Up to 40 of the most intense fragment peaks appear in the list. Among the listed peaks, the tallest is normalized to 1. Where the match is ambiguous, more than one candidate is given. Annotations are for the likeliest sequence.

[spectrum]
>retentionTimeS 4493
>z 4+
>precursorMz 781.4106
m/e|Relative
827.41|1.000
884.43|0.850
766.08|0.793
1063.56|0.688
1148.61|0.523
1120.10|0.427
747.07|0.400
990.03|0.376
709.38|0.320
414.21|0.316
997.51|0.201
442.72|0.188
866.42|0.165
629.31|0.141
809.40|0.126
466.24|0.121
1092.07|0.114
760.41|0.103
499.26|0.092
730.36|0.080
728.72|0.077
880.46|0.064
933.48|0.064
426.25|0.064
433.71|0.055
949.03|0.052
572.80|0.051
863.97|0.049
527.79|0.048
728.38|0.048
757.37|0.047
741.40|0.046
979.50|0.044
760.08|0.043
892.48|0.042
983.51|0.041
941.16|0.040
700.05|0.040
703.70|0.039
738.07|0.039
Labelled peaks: 466.24 -> y3 +YQR, 629.31 -> y4 +Y, 730.36 -> y5 +T, 827.41 -> y6 +P, 414.21 -> y6(2+), 884.43 -> y7 +G, 442.72 -> y7(2+), 997.51 -> y8 +I, 499.26 -> y8(2+), 572.80 -> y9(2+) +F, 933.48 -> b17(2+), 990.03 -> b18(2+) +I, 1063.56 -> b19(2+) +F, 709.38 -> b19(3+), 1120.10 -> b20(2+) +I, 747.07 -> b20(3+), 1148.61 -> b21(2+) +G, 766.08 -> b21(3+), 983.51 -> b26(3+), 809.40 -> y6-18, 866.42 -> y7-18, 433.71 -> y7-18(2+), 979.50 -> y8-18
Leading candidate: GNEVLYNGFTGRKITSQIFIGPTYYQR
Assignment confidence: 0.90
Other candidates: none close
Modifications: none
Chemical formula: C143H216N38O41
Theoretical neutral mass: 3121.5985 Da
Mass error: +4.7 ppm
Bond coverage: 9 of 26
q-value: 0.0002
Stretches of unproven order: G1-Q17, Y25-Q26

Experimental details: The biological material was derived from Mus musculus. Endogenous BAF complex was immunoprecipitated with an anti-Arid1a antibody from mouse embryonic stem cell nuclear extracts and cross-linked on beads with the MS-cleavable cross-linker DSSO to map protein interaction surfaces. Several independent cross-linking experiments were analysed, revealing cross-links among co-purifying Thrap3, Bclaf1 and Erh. Experimental condition: strain: mouse embryonic stem cells; material: nuclear extract; treatment: DSSO cross-linking; extract: anti-ARID1A immunoprecipitation, high-pH reversed-phase fractionated. Proteolytic enzyme: trypsin. The fragmentation method was CID, and the measurements were made on Orbitrap Fusion Lumos.